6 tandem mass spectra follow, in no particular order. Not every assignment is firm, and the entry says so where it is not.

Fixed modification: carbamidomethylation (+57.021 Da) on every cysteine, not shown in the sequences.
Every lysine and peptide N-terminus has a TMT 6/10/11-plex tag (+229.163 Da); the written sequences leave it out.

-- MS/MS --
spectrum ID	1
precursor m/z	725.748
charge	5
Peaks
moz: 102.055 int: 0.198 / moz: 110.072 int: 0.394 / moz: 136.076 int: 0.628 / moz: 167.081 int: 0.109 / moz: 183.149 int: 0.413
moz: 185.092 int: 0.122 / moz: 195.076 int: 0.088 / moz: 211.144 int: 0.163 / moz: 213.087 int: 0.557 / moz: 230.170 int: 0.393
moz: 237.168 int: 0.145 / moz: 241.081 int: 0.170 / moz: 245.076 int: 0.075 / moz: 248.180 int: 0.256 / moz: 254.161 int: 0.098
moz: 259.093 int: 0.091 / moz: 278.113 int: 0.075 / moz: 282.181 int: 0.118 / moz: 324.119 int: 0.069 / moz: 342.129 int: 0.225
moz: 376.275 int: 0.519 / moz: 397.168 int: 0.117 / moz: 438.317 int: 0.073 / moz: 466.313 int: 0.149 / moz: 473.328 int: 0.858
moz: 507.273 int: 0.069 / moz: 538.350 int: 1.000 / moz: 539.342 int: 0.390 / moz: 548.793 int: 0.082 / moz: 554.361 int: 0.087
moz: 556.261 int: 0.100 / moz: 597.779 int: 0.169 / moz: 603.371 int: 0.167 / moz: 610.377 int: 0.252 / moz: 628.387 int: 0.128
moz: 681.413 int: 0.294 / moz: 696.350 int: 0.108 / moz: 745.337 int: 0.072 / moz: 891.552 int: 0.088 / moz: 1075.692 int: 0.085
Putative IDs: unassigned

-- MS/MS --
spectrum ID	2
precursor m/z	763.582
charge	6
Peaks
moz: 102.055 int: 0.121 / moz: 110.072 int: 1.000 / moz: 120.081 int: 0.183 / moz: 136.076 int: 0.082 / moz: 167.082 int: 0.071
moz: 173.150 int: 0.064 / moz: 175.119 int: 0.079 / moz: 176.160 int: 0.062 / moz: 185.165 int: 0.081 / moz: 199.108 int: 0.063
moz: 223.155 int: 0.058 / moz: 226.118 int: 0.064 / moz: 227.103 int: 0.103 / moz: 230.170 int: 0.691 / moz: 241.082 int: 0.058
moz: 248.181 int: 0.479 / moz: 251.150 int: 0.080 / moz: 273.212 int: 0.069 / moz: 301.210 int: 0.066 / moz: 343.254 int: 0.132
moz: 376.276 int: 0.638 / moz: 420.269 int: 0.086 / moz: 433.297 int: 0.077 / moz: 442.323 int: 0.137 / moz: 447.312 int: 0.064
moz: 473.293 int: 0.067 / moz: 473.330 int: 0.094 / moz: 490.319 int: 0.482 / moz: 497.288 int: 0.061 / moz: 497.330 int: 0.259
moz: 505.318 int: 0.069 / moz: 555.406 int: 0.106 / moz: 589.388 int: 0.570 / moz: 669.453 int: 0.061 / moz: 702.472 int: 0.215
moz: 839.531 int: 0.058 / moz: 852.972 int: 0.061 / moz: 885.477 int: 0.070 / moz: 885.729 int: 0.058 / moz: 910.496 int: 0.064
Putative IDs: no confident match

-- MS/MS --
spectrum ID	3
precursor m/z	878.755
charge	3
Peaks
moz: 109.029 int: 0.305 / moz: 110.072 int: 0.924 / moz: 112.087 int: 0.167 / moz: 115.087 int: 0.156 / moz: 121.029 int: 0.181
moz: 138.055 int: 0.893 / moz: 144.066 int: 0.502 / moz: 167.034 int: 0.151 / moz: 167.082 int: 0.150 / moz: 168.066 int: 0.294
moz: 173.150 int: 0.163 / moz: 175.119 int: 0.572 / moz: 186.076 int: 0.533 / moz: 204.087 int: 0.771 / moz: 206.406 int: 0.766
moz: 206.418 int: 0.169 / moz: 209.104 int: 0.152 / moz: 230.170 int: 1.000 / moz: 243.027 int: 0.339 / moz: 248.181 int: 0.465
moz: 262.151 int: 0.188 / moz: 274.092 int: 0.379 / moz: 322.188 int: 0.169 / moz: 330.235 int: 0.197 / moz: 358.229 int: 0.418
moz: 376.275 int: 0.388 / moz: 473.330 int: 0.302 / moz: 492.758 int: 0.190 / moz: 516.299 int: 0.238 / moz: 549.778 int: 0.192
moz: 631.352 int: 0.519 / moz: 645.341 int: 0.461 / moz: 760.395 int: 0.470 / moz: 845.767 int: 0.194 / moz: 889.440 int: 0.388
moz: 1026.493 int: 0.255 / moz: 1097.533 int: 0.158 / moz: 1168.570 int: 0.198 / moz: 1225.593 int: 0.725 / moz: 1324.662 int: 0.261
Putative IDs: {"QSAERNS(ph)NLVGAAHEELQQSR isolated at M+1": 0.85, "QSAERNS(ph)N(deam)LVGAAHEELQQSR": 0.10}
Deamidation and a 13C precursor both add about 1 Da.
Chemical formula: C101[13C]4H175N35[15N]O41P | Calculated monoisotopic mass: 2632.2558 Da | Backbone bonds with an ion: 13 of 20
Fragment ions, assuming the first: 175.119: y1 | 262.151: y2 | 631.352: y5 | 760.395: y6 | 889.440: y7 | 1026.493: y8 | 1097.533: y9 | 1168.570: y10 | 1225.593: y11 | 1324.662: y12 | 358.229: b1 | 516.299: b3 | 645.341: b4 | 492.758: b7-H3PO4++ | 549.778: b8-H3PO4++ | 330.235: a1 | 845.767: prec-H3PO4+++ | 209.104: int. AH | 110.072: imm H | 112.087: imm R-NH3 | 230.170: intact tag

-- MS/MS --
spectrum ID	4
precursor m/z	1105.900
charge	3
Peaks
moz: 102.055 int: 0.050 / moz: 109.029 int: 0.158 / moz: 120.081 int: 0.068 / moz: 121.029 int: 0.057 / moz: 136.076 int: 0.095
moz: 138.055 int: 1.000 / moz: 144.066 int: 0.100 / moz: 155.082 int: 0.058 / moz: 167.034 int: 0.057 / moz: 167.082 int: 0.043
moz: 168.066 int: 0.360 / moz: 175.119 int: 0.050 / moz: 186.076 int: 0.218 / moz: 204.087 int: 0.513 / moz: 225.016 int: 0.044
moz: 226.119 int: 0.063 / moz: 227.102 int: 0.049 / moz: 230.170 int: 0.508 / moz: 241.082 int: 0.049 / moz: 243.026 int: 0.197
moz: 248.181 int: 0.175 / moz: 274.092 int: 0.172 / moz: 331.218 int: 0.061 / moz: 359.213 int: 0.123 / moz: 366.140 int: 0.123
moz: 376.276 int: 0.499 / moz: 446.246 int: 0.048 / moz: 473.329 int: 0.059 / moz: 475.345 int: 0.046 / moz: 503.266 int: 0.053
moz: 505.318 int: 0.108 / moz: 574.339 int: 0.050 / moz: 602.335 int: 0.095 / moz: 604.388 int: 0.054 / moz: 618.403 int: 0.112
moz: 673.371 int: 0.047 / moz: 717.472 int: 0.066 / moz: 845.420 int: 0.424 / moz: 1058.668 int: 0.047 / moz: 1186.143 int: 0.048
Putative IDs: none found

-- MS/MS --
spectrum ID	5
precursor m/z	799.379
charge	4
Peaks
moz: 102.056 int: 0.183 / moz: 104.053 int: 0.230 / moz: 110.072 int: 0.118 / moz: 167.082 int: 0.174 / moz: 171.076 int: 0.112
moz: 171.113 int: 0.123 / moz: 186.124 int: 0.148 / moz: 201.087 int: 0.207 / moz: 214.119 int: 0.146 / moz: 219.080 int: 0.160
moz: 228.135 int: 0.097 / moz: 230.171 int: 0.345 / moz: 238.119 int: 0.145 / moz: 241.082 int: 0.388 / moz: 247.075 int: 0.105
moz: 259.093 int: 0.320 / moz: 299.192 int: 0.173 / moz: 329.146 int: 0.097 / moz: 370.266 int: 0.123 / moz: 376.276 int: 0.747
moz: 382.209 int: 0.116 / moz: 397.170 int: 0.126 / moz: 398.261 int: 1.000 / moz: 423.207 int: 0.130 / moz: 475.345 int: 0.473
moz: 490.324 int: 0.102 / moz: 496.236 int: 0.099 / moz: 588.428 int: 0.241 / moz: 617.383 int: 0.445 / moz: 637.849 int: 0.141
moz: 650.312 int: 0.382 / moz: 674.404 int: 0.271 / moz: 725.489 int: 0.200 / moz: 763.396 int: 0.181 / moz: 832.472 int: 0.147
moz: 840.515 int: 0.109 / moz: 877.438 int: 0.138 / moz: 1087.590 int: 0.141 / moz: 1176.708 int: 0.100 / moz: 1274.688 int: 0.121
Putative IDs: unknown

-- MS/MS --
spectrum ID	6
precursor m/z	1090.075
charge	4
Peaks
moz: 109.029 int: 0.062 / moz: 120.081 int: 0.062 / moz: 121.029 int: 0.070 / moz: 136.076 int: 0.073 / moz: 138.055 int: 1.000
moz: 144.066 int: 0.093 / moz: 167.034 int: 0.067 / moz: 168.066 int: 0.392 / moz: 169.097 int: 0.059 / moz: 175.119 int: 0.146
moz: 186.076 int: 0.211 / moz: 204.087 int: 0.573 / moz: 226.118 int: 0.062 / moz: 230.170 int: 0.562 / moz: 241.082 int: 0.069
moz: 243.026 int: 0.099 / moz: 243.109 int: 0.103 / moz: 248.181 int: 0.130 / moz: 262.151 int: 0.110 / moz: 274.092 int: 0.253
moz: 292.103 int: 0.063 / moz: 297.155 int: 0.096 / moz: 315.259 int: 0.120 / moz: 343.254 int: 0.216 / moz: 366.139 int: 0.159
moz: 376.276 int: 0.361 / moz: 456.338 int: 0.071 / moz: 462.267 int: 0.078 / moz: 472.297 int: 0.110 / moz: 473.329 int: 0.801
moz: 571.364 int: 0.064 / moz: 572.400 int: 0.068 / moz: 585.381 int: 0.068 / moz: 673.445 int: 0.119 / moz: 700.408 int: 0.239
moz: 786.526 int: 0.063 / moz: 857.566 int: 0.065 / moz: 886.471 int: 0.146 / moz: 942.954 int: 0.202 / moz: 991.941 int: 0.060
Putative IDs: unidentified

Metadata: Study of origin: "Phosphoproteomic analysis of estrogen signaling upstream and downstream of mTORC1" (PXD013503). This one is from Homo sapiens. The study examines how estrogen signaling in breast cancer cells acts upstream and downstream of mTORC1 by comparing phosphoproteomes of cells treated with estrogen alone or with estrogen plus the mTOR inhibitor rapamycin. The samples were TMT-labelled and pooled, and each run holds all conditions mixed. MS instrument: Q Exactive.